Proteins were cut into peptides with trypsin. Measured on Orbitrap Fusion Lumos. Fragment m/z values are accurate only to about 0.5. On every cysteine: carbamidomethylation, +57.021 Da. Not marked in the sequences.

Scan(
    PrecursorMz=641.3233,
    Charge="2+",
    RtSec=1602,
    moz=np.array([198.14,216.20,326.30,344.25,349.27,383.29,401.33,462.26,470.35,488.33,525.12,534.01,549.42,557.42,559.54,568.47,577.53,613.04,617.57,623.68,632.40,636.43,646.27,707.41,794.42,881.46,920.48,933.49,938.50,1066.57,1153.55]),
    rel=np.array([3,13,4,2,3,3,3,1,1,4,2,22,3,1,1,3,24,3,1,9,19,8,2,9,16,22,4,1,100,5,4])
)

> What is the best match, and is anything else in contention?
GASKGSSASSISSR (99%)

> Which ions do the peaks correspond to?
349.27 (y_3), 462.26 (y_4), 549.42 (y_5), 636.43 (y_6), 707.41 (y_7), 794.42 (y_8), 881.46 (y_9), 938.50 (y_10), 1066.57 (y_11), 534.01 (y_11(2+)), 1153.55 (y_12), 577.53 (y_12(2+)), 613.04 (y_13(2+)), 216.20 (b_3), 344.25 (b_4), 401.33 (b_5), 488.33 (b_6), 646.27 (b_8), 933.49 (b_11), 920.48 (y_10-18), 568.47 (y_12-18(2+)), 198.14 (b_3-18), 326.30 (b_4-18), 383.29 (b_5-18), 470.35 (b_6-18), 557.42 (b_7-18), 632.40 (prec-18(2+))

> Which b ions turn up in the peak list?
b3, b4, b5, b6, b8 and b11.

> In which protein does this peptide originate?
Desmin (DES, A0A6J0THG0), residues 33 to 46.

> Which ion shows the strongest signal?
mz=938.50; ion=y_10; description=the last 10 residues (GSSASSISSR), charge 1+